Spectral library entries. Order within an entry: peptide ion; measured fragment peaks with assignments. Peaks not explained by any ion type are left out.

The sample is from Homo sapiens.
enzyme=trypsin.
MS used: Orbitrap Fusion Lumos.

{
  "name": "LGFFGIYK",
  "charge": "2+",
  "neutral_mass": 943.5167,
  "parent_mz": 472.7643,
  "peaks": [[120.080, 100.0, "Imm-F"], [831.439, 67.8, "y7"], [129.102, 49.7, "y1-H2O"], [310.175, 41.0, "y2"], [774.416, 35.2, "y6"], [627.345, 30.9, "y5"], [409.186, 28.6, "int(GFFG)"], [480.282, 27.5, "y4"], [171.112, 26.9, "b2"], [147.113, 25.5, "y1"], [136.075, 22.4, "Imm-Y"], [143.117, 16.9, "a2"], [130.086, 10.8, "y1-NH3"]]
}
Estimated confidence: very strong

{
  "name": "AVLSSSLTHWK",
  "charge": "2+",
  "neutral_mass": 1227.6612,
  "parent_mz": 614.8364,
  "peaks": [[143.117, 100.0, "a2"], [945.477, 89.5, "y8"], [129.102, 71.1, "y1-H2O"], [171.112, 63.8, "b2"], [1058.556, 60.9, "y9"], [858.443, 50.7, "y7"], [147.112, 32.5, "y1"], [571.297, 30.2, "y4"], [470.249, 25.0, "y3"], [159.091, 23.8, "Imm-W"], [529.784, 22.1, "y9 2+"], [130.086, 22.0, "y1-NH3"], [771.404, 19.4, "y6"], [333.193, 16.2, "y2"], [284.197, 16.1, "b3"], [928.460, 12.6, "y8-NH3"], [371.229, 11.2, "b4"]]
}
Estimated confidence: very strong

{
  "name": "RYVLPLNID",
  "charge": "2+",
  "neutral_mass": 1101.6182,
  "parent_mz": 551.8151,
  "peaks": [[856.501, 100.0, "b7"], [532.323, 62.7, "b4"], [742.459, 29.9, "b6"], [325.186, 16.3, "int(PLN)"], [247.128, 11.7, "y2"], [315.192, 10.7, "b5 2+"], [828.506, 10.5, "a7"], [504.328, 10.2, "a4"], [714.465, 9.8, "a6"], [554.282, 6.1, "y5-NH3"], [419.240, 5.6, "b3"], [839.474, 5.0, "b7-NH3"], [571.306, 3.7, "y5"], [136.075, 3.0, "Imm-Y"], [438.270, 2.8, "int(LPLN)"], [391.245, 2.5, "a3"], [485.296, 2.4, "b8 2+"]]
}
Estimated confidence: very strong

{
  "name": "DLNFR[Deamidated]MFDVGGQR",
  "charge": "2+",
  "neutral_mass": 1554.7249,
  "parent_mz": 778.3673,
  "peaks": [[909.424, 100.0, "y8"], [201.123, 42.7, "a2"], [343.161, 36.6, "b3"], [516.290, 31.4, "y5"], [631.314, 28.2, "y6"], [1049.480, 27.9, "y9-NH3"], [417.220, 27.5, "y4"], [229.118, 22.7, "b2"], [234.123, 20.4, "int(NF-CO)"], [1196.549, 15.7, "b10"], [262.119, 11.6, "int(NF)"], [1066.511, 10.6, "y9"], [175.119, 10.3, "y1"], [1310.591, 8.0, "y11-NH3"], [490.233, 7.7, "b4"], [1213.586, 7.6, "y10"], [360.195, 7.3, "y3"], [325.149, 5.0, "b3-H2O"]]
}
Estimated confidence: strong

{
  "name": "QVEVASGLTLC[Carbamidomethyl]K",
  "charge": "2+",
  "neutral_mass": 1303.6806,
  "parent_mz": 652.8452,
  "peaks": [[129.102, 100.0, "y1-H2O"], [200.139, 89.5, "a2"], [147.112, 82.7, "y1"], [849.443, 81.0, "y8"], [778.411, 80.0, "y7"], [643.840, 79.8, "precursor-H2O 2+"], [1077.559, 69.2, "y10"], [307.142, 50.3, "y2"], [340.151, 47.2, "b3-NH3"], [228.134, 46.8, "b2"], [130.086, 41.7, "y1-NH3"], [521.275, 40.7, "y4"], [357.179, 32.4, "b3"], [211.109, 32.2, "b2-NH3"], [948.529, 29.2, "y9"], [210.125, 25.0, "b2-H2O"]]
}
Estimated confidence: very strong